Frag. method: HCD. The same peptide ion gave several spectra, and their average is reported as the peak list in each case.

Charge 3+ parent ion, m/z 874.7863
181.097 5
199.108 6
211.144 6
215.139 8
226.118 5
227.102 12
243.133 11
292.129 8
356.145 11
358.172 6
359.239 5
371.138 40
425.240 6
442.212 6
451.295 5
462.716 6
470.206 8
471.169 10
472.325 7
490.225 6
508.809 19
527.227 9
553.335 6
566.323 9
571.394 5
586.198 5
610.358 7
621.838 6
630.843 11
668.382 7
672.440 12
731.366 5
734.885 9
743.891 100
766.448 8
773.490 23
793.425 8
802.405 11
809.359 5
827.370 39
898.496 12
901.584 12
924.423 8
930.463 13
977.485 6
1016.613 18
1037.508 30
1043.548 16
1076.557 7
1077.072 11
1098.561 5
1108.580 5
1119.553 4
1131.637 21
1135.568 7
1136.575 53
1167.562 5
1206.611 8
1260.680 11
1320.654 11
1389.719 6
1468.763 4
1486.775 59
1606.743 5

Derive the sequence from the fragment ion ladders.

The uncharged mass of the precursor at m/z 874.7863 (3+) is 2621.337 Da.

The y ions, taken from the C-terminus, build up from water plus a proton (19.018):
y 359.239: +340.221 = residues left unassigned
y 472.325: +113.086 = L/I
y 571.394: +99.069 = V
y 672.440: +101.046 = T
y 773.490: +101.050 = T
y 901.584: +128.094 = K
y 1016.613: +115.029 = D
y 1131.637: +115.024 = maybe D
y 1260.680: +129.043 = E
y 1389.719: +129.039 = E
y 1486.775: +97.056 = P
Gap between the last y ion and the whole peptide (MH+): 1135.57 = residues left unassigned

The b series goes from the N-terminus, and its starting value is a proton (1.007):
b 371.138: +370.131 = residues left unassigned
b 470.206: +99.068 = V
b 527.227: +57.021 = G
b 827.370: +300.143 = residues left unassigned
b 924.423: +97.053 = P
b 1037.508: +113.085 = L/I
b 1136.575: +99.067 = V
b 1606.743: +470.168 = residues left unassigned

Result: [370.131]VG[300.143]PLVPEE[115.024]DKTTVL[340.221], incomplete where a mass is shown. I and L are not distinguished.

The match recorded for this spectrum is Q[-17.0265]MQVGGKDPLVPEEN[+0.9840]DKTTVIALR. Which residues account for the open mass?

370.131 = Q[-17.0265]MQ (calculated 370.131)
300.143 = GKD (calculated 300.143)
115.024 = N[+0.9840] (calculated 115.027)
340.221 = ALR (calculated 340.222)
Peptide mass: 2621.337 Da (calculated).

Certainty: 99%
Matched peaks:
ion	m/z
y_3	359.239
y_4	472.325
y_5	571.394
y_6	672.440
y_7	773.490
y_8	901.584
y_8²⁺	451.295
y_9	1016.613
y_9²⁺	508.809
y_10	1131.637
y_10²⁺	566.323
y_11	1260.680
y_11²⁺	630.843
y_12	1389.719
y_13	1486.775
y_13²⁺	743.891
y_14²⁺	793.425
y_16²⁺	898.496
y_20²⁺	1077.072
b_3	371.138
b_4	470.206
b_5	527.227
b_8	827.370
b_9	924.423
b_9²⁺	462.716
b_10	1037.508
b_11	1136.575
b_15	1606.743
y_11-H2O²⁺	621.838
y_13-H2O	1468.763
y_13-H2O²⁺	734.885
b_8-H2O	809.359
b_11-NH3	1119.553
a_4	442.212
a_11	1108.580
internal PE-CO	199.108
internal PL	211.144
internal PE	227.102
internal PEE	356.145
internal GGKD	358.172
internal DPLV	425.240
internal PEEN[+0.9840]	471.169
internal PEEN[+0.9840]D	586.198